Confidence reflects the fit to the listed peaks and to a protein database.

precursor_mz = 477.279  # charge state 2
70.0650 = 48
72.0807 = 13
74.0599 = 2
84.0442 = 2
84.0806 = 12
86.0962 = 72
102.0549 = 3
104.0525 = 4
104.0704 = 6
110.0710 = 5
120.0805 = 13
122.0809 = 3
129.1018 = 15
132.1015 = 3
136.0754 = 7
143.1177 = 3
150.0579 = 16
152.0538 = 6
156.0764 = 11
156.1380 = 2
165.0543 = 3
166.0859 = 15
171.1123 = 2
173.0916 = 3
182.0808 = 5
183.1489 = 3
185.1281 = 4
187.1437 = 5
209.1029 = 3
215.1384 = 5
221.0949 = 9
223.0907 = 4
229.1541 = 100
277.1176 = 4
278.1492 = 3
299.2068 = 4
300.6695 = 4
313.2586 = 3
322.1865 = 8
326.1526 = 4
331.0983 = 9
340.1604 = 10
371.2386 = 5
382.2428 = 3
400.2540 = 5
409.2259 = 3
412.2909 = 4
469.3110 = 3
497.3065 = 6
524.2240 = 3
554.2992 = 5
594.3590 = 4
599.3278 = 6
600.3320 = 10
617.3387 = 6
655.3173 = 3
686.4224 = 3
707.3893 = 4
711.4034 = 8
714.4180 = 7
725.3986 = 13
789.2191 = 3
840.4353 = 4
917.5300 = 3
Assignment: KAVTPPMPL (confidence 99%)
Mods: none | Molecular formula: C44H76N10O11S | Theoretical neutral mass: 952.5416 Da | Explained intensity: 55% | Cleavages seen: 6 of 8 | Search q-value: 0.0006 | Observed mass: 952.543 Da | Residues the ladder does not order: K1-V3
Peak assignments: {"70.0650": "imm(P)", "72.0807": "imm(V)", "74.0599": "imm(T)", "84.0806": "imm(K-NH3)", "86.0962": "imm(L/I)", "104.0525": "imm(M)", "132.1015": "y1", "143.1177": "internal AV-CO", "171.1123": "internal AV", "229.1541": "y2", "299.2068": "b3", "326.1526": "internal PPM", "382.2428": "b4-H2O", "400.2540": "b4", "469.3110": "a5", "497.3065": "b5", "554.2992": "y5", "594.3590": "b6", "707.3893": "b7-H2O", "725.3986": "b7"}

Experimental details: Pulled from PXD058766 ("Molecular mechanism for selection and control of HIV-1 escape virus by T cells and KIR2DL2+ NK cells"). Species listed for the study: Homo sapiens and Human immunodeficiency virus 1. The study examines how HLA-C*12:02-restricted CD8+ T cells select an HIV-1 Pol escape mutant (PolV472A) and how KIR2DL2+ NK cells recognise cells infected with it. HLA class I immunopeptidomes were profiled from CD4.221-C*12:02 cells infected with wild-type NL4-3 or the PolV472A mutant virus, each sample split into odd and even HPLC fraction pools. Conditions of this sample: strain: CD4.221-C*12:02; material: B lymphoblastoid cells; treatment: HIV-1 NL4-3 infection; genotype: virus wild type; time: 3 days post infection; extract: HLA class I peptides (W6/32 immunoprecipitation); fraction: odd fraction pool. These are peptides measured without any protease digest. Spectra were acquired on Q Exactive HF.